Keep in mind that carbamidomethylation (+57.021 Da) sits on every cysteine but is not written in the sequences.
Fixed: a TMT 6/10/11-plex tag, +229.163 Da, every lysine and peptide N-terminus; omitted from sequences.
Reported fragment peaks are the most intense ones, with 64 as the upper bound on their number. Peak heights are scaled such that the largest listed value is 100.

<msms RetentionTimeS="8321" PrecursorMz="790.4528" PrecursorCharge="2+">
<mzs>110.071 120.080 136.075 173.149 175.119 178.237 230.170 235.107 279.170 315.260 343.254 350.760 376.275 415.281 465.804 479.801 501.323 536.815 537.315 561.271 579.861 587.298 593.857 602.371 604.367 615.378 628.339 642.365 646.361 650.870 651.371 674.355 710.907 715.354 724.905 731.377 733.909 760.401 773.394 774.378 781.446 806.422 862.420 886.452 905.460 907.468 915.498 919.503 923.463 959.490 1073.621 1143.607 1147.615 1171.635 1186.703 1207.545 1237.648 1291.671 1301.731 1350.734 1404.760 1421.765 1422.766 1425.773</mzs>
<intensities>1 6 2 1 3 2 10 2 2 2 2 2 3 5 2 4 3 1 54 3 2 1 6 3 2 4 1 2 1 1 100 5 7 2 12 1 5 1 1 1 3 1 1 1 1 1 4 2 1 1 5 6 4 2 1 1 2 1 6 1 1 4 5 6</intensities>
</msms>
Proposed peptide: LKEEDLDFL, confident
Modifications: only the fixed ones
Formula: C67[13C]8H120N12[15N]2O22
Precursor error: -0.0 ppm
Explained intensity: 65%
Backbone bonds with an ion: 6 of 8
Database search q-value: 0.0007
Source protein: Complement factor B (CFB, A0ABI7YSR0)
Organism: Felis catus
Residues the ladder does not order: K2-E4
Peaks accounted for: [(120.080, "imm F"), (230.170, "tag ion"), (279.170, "y2"), (315.260, "a1"), (343.254, "b1"), (479.801, "b4 2+"), (537.315, "b5 2+"), (593.857, "b6 2+"), (642.365, "b7-H2O 2+"), (651.371, "b7 2+"), (724.905, "b8 2+"), (731.377, "internal KEED"), (781.446, "precursor-H2O 2+"), (1073.621, "b5"), (1186.703, "b6"), (1237.648, "y8"), (1301.731, "b7")]

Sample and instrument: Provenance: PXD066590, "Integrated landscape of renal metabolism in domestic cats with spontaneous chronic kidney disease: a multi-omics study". Species sampled: Felis catus. The sample: material: kidney cortex. Peptides were generated by digestion with trypsin. Which instrument? Orbitrap Fusion Lumos.